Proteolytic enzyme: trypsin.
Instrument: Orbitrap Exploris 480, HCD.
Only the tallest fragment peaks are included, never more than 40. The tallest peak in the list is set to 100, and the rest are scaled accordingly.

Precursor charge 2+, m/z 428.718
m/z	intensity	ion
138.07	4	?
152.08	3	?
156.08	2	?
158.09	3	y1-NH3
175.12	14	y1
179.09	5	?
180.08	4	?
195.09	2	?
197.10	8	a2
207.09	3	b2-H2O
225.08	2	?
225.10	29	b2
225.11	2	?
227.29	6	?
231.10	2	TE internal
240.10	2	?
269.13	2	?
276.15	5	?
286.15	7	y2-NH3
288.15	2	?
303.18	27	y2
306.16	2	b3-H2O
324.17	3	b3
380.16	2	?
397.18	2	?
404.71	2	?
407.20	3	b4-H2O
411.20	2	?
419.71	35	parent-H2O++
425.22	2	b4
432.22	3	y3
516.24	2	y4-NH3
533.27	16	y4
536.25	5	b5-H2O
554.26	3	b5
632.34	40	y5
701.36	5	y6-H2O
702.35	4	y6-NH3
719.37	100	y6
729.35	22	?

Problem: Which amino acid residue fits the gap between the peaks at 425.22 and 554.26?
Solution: With a residue mass of 129.04, glutamate (E) matches the gap of 129.04.

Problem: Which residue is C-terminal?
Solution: The residue is arginine (R).

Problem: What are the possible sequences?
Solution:
#1 HSVTEQR - 99%

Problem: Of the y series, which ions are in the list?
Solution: y1, y2, y3, y4, y5 and y6.

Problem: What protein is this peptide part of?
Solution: Transcription factor BIM2 (BIM2, Q9CAA4), residues 50 to 56; the same sequence is also encoded elsewhere (other genes: 3).

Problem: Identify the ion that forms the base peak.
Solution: The ion observed at m/z 719.37 is y6. It represents the last 6 residues (SVTEQR), charge 1+.

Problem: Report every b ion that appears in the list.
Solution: b2, b3, b4 and b5.